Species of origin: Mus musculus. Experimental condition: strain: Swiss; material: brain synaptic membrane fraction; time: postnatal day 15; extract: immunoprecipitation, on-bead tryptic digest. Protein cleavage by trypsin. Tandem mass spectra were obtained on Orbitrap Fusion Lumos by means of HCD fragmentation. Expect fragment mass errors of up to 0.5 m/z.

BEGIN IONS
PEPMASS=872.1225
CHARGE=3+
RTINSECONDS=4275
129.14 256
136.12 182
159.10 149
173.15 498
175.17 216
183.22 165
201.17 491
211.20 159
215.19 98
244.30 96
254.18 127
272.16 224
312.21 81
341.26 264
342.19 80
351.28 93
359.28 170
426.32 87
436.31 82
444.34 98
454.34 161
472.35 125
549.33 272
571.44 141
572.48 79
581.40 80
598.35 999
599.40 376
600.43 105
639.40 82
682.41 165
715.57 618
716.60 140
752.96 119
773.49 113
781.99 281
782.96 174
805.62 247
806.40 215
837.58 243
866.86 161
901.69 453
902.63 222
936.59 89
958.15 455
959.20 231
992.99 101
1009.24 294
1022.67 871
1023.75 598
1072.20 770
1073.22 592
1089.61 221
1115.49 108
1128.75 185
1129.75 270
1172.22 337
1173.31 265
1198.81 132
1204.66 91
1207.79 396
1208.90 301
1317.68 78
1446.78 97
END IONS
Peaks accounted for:
y1 175.17
y4 598.35
y12^2 715.57
y14^2 837.58
y15^2 901.69
y16^2 958.15
y16^3 639.40
y17^2 1022.67
y18^2 1072.20
y19^2 1128.75
y19^3 752.96
y20^2 1172.22
y20^3 781.99
y21^2 1207.79
y21^3 805.62
b2 201.17
b3 272.16
b4 359.28
b5 472.35
b6 571.44
b19^2 1009.24
y4-17 581.40
b2-18 183.22
b3-18 254.18
b4-18 341.26
b5-18 454.34
a2 173.15
a3 244.30
a5 444.34
b7-18 or y17^3 682.41
y21-18^2 or y9-18 1198.81
imm Y 136.12
y4 M+1 599.40
Assignment: SLASLVEIKEDGVGFSIRDPYYR - 99%
Modified residues: none
Precursor error: +0.7 ppm
Protein match: Kinesin-like protein KIF21B (Kif21b, Q9QXL1)
Location: 1168-1190
Measured neutral mass: 2613.346 Da